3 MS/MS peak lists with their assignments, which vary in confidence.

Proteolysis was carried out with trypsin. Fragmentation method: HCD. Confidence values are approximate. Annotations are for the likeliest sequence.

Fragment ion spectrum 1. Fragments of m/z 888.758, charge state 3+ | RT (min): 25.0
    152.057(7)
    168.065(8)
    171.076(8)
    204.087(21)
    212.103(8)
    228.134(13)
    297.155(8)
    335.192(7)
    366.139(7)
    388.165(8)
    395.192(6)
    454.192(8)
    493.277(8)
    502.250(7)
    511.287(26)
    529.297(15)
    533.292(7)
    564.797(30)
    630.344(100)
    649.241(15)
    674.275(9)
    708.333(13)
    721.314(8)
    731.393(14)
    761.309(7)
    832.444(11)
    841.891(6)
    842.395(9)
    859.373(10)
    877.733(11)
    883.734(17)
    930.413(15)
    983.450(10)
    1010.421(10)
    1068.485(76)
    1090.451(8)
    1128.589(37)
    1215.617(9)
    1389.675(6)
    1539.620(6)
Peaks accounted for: no assignments
Assignment: not identified

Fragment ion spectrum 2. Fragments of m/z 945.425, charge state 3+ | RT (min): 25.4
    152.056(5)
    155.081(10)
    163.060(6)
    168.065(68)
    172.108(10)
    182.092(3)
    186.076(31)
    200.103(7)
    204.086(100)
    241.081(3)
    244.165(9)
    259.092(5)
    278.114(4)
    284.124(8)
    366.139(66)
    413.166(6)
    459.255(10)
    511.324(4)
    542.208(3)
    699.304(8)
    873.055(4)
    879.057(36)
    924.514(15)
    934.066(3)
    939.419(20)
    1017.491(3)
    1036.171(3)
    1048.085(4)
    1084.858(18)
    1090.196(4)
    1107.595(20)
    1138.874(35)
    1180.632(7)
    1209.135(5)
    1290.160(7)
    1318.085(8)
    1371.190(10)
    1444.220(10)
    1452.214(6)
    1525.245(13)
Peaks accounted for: y4 (459.255) | y9 (924.514) | y24++ (1318.085) | y24+++ (879.057) | b2 +QA (200.103) | b2-H2O (182.092) | a2 (172.108) | prec-H2O+++ (939.419)
Assignment: QAPGEEEEEEEEATNTHPPASLPSQK
Match confidence: tentative

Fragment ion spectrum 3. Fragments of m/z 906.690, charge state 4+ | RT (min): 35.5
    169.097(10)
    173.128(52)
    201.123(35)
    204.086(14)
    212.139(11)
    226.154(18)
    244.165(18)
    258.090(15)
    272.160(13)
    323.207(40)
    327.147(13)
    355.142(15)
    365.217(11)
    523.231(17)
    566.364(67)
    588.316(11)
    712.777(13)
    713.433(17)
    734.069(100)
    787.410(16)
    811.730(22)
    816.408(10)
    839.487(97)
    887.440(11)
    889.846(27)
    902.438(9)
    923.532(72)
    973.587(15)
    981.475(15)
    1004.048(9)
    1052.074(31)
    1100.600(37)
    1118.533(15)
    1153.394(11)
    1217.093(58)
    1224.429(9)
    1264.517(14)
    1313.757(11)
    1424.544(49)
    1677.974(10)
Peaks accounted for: y2 +PK (244.165) | y5 +PPK (566.364) | y6 +F (713.433) | y8 +FL (973.587) | y12 (1313.757) | y2-H2O (226.154) | y19-H2O++ (1004.048)
Assignment: RVESKY[Phospho]GPPC[Carbamidomethyl]PSC[Carbamidomethyl]PAPEFLGGPSVFLFPPKPK selected as M+1
Match confidence: doubtful
Competing matches: RVES[Phospho]KYGPPC[Carbamidomethyl]PSC[Carbamidomethyl]PAPEFLGGPSVFLFPPKPK selected as M+1, doubtful; RVESKYGPPC[Carbamidomethyl]PS[Phospho]C[Carbamidomethyl]PAPEFLGGPSVFLFPPKPK selected as M+1, doubtful
These differ only in where the modification sits.